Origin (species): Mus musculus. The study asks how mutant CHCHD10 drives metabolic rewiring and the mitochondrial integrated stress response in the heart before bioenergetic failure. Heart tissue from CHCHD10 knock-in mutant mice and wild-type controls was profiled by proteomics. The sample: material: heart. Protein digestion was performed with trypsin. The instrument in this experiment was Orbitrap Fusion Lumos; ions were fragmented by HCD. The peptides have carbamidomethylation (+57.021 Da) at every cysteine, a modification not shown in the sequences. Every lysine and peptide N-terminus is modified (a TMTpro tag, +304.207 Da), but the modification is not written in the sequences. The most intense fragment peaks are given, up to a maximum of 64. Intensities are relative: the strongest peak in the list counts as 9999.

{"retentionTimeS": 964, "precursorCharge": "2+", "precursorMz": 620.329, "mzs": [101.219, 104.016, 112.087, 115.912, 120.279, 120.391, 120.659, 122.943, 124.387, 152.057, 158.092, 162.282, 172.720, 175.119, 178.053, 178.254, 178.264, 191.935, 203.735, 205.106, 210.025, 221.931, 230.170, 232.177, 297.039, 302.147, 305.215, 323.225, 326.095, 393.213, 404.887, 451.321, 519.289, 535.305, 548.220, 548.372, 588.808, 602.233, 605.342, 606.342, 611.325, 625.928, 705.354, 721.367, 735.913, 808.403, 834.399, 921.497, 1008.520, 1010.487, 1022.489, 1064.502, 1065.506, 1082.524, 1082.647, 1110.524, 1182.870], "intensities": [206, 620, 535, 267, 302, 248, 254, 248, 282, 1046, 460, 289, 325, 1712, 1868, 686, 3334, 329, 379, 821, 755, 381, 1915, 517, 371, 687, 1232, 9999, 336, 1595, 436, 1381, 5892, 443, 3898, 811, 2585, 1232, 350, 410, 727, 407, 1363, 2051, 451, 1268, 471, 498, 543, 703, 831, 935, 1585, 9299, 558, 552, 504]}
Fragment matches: 112.09 (immonium R-NH3); 158.09 (y1-NH3); 175.12 (y1); 302.15 (y3-NH3); 305.22 (intact tag); 519.29 (y5); 535.31 (b2); 606.34 (b3); 611.33 (p-H2O(2+)); 705.35 (y7); 721.37 (b4); 808.40 (b5); 834.40 (y8); 1008.52 (b7)
First choice: TEADSISGR
Assignment confidence: 99%
Modifications: only the fixed ones | Monoisotopic mass: 1238.6427 Da | Bonds covered: 7 of 8 | Species: Mus musculus